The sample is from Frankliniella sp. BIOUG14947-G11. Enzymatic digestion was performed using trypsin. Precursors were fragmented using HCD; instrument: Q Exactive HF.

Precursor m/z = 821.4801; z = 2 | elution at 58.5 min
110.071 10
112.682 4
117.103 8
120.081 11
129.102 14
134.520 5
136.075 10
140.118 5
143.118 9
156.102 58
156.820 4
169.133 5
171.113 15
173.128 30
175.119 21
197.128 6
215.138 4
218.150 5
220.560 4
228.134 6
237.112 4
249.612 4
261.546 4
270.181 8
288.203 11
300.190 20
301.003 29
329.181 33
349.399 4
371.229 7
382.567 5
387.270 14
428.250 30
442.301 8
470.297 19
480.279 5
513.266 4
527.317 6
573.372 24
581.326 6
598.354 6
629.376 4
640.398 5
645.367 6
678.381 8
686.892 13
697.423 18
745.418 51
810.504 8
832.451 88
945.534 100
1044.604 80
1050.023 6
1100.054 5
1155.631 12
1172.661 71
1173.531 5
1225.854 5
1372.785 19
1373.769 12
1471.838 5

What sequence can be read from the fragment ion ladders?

In neutral form, the 2+ precursor at m/z 821.4801 has a mass of 1640.946 Da.

Reading the y ions from the C-terminus, with water plus a proton (19.018) as the start:
y1 175.119: +156.101 = R
y2 288.203: +113.084 = L/I
y3 387.270: +99.067 = V
y5 573.372: +186.102 = a gap that could be S + V
y7 745.418: +172.046 = a gap that could be D + G
y8 832.451: +87.033 = S
y9 945.534: +113.083 = L/I
y10 1044.604: +99.070 = V
y11 1172.661: +128.057 = Q
y 1372.785: +200.124 = a gap that could be L/I + S, or T + V
y 1471.838: +99.053 = V
Difference between MH+ and the last y ion: 170.11 = a gap that could be A + V, or G + L/I

b series, read from the N-terminus, starting from a proton (1.007):
b2 171.113: +170.106 = a gap that could be A + V, or G + L/I
b3 270.181: +99.068 = V
b 470.297: +200.116 = a gap that could be L/I + S, or T + V
b 598.354: +128.057 = Q
b 697.423: +99.069 = V
b 810.504: +113.081 = L/I

From these steps alone: [170.106 Da]V[200.116 Da]QVLS[172.046 Da][186.102 Da]VLR. L is written for L/I.

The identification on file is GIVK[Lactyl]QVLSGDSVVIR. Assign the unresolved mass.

The gap of 170.106 is GI, calculated 170.106.
The gap of 200.116 is K[Lactyl], calculated 200.116.
The gap of 172.046 is GD, calculated 172.048.
The gap of 186.102 is SV, calculated 186.100.
Its calculated mass is 1640.946 Da, and the precursor gives 1640.946.

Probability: 90%
What each peak is: y(1) = 175.119; y(2) = 288.203; y(3) = 387.270; y(5) = 573.372; y(7) = 745.418; y(8) = 832.451; y(9) = 945.534; y(10) = 1044.604; y(11) = 1172.661; y(12) = 1372.785; y(12)^2 = 686.892; y(13) = 1471.838; b(2) = 171.113; b(3) = 270.181; b(4) = 470.297; b(5) = 598.354; b(6) = 697.423; b(7) = 810.504; y(11)-NH3 = 1155.631; y(12)-NH3^2 = 678.381; b(5)-NH3 = 581.326; a(2) = 143.118; a(4) = 442.301; internal QV = 228.134; internal VK[Lactyl] = 300.190; internal K[Lactyl]Q = 329.181; internal VK[Lactyl]Q = 428.250; internal VK[Lactyl]QV = 527.317